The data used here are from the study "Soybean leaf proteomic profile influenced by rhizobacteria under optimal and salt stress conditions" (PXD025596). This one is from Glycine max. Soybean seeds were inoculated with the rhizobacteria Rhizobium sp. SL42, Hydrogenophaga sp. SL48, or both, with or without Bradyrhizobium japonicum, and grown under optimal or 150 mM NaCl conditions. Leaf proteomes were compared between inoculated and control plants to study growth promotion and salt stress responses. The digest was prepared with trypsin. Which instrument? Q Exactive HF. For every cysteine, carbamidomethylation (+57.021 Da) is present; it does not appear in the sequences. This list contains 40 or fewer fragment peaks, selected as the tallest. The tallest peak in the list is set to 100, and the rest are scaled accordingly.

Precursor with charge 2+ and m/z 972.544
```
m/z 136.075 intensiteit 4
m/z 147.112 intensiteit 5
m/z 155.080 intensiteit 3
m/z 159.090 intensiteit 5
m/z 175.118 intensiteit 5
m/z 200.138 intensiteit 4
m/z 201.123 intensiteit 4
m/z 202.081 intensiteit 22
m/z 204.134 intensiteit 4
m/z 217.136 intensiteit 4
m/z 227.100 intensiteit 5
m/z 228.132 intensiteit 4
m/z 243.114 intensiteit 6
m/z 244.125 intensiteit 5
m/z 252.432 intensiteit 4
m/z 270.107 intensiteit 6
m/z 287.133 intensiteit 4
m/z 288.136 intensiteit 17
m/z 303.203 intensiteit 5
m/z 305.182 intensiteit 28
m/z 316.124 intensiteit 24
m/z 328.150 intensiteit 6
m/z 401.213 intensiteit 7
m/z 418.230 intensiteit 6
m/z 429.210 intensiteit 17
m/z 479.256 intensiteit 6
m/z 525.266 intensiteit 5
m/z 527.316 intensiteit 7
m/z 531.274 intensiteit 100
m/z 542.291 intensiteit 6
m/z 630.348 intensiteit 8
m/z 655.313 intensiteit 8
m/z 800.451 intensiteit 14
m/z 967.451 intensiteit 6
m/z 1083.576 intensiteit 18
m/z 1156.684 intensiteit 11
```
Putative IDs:
1. SNNLLFVSGVLGLVPETGK - 0.50
2. SNNLIFVSGVLGLVPETGK - 0.50
Labelled peaks (top candidate): 147.112 (y1), 204.134 (y2), 305.182 (y3), 531.274 (y5), 630.348 (y6), 800.451 (y8), 202.081 (b2), 316.124 (b3), 429.210 (b4), 542.291 (b5), 525.266 (b5-NH3), 401.213 (a4), 200.138 (internal NL-CO), 227.100 (internal PE), 228.132 (internal NL), 328.150 (internal PET)